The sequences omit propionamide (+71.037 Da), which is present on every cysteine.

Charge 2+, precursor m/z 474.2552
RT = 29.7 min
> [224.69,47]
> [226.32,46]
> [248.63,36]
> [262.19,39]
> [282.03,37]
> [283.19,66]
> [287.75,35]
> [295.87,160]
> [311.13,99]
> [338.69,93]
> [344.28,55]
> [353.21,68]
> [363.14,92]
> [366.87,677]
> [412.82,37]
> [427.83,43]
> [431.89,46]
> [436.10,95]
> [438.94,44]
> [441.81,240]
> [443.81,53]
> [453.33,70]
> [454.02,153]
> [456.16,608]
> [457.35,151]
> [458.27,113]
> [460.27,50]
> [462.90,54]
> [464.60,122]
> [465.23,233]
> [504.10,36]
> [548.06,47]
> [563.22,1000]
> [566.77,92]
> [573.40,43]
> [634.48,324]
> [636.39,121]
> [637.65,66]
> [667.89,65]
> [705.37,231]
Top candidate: ELAASLTDK
Probability: 99%
PTMs: none; Chemical formula: C40H70N10O16; Theoretical neutral mass: 946.4971 Da; Precursor error: -1.3 ppm; Explained intensity: 35%; Bond coverage: 5 of 8; Neutral mass: 946.496 Da
Peak annotations: y2 = 262.19 | y3 = 363.14 | y5 = 563.22 | y6 = 634.48 | y7 = 705.37 | y7 2+ = 353.21 | parent-H2O 2+ = 465.23

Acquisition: Sample species: Desulfovibrio falkowii. The sample was digested using trypsin. Instrument: LTQ Orbitrap, CID. Fragment masses are of low resolution, good to about 0.5 m/z.